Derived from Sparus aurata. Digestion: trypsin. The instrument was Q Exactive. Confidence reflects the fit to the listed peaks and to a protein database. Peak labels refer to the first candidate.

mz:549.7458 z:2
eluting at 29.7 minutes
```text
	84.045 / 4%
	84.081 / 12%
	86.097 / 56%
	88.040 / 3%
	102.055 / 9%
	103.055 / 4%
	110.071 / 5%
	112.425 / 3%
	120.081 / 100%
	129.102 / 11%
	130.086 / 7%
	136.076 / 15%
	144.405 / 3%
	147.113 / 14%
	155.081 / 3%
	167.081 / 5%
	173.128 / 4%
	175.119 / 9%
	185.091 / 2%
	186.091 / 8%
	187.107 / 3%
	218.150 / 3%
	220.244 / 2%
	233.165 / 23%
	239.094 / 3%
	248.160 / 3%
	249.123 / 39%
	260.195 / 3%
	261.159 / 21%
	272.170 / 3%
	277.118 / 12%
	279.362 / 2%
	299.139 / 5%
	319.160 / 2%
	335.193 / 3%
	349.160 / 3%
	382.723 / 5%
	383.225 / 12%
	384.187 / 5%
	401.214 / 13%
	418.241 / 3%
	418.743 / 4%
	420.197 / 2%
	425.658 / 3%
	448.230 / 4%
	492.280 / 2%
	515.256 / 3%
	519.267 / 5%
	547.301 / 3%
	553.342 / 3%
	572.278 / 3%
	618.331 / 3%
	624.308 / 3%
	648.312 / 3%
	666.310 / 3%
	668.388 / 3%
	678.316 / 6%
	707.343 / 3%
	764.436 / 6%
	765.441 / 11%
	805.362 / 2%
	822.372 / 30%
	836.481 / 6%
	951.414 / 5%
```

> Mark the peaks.
y1 175.119, y3 401.214, y4 515.256, y5 678.316, y7 822.372, y8 951.414, b2 277.118, y3-NH3 384.187, a2 249.123, immonium E-H2O 84.045, immonium E 102.055, immonium F 120.081, immonium Y 136.076

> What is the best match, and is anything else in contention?
FEGSYNPER
Probability: 0.99

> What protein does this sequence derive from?
Vacuolar protein sorting 26 homolog B, like (VPS26B, A0A671U4B7), residues 337 to 345.